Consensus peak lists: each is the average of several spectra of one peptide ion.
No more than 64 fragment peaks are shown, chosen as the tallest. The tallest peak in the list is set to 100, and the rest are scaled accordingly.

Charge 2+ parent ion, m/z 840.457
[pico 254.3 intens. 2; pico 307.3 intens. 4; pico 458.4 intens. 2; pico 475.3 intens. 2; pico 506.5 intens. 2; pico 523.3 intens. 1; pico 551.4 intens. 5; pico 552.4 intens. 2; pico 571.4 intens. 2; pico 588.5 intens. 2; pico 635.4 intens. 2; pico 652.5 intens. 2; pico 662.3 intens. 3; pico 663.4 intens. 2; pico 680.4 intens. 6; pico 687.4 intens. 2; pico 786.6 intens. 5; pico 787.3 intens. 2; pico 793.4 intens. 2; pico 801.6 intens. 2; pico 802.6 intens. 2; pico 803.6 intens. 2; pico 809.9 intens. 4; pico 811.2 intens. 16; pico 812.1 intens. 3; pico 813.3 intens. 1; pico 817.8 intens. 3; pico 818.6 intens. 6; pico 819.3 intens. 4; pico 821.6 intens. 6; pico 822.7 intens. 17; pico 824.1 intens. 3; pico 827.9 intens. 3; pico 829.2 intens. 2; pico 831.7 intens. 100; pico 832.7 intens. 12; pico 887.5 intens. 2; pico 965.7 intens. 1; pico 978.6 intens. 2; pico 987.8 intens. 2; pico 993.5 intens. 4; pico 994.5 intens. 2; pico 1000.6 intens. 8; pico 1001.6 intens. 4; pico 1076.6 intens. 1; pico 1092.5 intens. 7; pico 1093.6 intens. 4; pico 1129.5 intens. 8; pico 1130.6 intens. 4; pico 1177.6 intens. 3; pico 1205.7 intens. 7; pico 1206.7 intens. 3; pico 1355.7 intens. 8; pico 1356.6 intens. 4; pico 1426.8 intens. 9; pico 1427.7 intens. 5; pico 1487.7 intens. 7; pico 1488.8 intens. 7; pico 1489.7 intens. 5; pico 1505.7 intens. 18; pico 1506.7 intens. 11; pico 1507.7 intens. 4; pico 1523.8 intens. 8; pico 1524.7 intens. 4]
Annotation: {"475.3": "y4", "588.5": "y5 +L", "687.4": "y6 +V", "786.6": "y7 +V", "887.5": "y8 +T", "1000.6": "y9 +L", "1129.5": "y10 +E", "1355.7": "y12 +PE", "1426.8": "y13 +A", "1523.8": "y14 +P", "254.3": "b2 +RP", "551.4": "b5 +APE", "680.4": "b6 +E", "793.4": "b7 +L", "993.5": "b9 +TV", "1092.5": "b10 +V", "1205.7": "b11 +L", "1505.7": "b14 +GQD", "307.3": "b3-18", "662.3": "b6-18", "1487.7": "b14-18", "831.7": "parent-18^2+", "552.4": "b5 M+1", "994.5": "b9 M+1", "1001.6": "y9 M+1", "1093.6": "b10 M+1", "1130.6": "y10 M+1", "1206.7": "b11 M+1", "1356.6": "y12 M+1", "1427.7": "y13 M+1", "1506.7": "b14 M+1", "1524.7": "y14 M+1"}
Best hit: RPAPEELTVVLGQDR (confidence 99%)
Modifications: none; Formula: C72H122N22O24; Monoisotopic mass: 1678.9002 Da; Share of listed intensity explained: 67%; Bond coverage: 11 of 14; Taxon: Rattus norvegicus; Stretches of unproven order: P4-E5, G12-D14

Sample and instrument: Taxonomy: Rattus norvegicus. Precursor fragmentation: CID. Expect fragment mass errors of up to 0.5 m/z.